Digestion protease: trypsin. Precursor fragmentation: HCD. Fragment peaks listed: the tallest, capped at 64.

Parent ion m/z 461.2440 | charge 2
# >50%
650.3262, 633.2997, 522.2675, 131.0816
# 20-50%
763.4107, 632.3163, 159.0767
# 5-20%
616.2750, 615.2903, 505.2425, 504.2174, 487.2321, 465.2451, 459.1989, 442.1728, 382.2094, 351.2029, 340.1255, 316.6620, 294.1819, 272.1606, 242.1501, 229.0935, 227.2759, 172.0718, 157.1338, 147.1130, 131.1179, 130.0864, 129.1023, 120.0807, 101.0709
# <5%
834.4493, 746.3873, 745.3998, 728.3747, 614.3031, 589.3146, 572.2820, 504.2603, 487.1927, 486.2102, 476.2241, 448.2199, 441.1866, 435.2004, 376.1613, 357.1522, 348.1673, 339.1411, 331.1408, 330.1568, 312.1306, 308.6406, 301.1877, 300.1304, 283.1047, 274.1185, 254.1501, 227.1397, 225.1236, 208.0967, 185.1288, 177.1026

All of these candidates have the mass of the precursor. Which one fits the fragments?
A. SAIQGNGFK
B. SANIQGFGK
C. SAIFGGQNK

Final answer: A, SAIQGNGFK. The matched b and y ions number 11 for A, 6 for B and 7 for C.

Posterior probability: 0.99
What each peak is: {"Q immonium": 101.0709, "F immonium": 120.0807, "y1-H2O": 129.1023, "y1-NH3": 130.0864, "a2": 131.0816, "y1": 147.1130, "int(AI-CO)": 157.1338, "b2": 159.0767, "int(GN)": 172.0718, "int(AI)": 185.1288, "int(GNG)": 229.0935, "int(IQ)": 242.1501, "b3-H2O": 254.1501, "b3": 272.1606, "y2": 294.1819, "int(QGN)": 300.1304, "y3": 351.2029, "int(QGNG)": 357.1522, "int(GNGF)": 376.1613, "y7^2": 382.2094, "y4-NH3": 448.2199, "y4": 465.2451, "y5-NH3": 505.2425, "y5": 522.2675, "y6-NH3": 633.2997, "y6": 650.3262, "y7-NH3": 746.3873, "y7": 763.4107, "y8": 834.4493}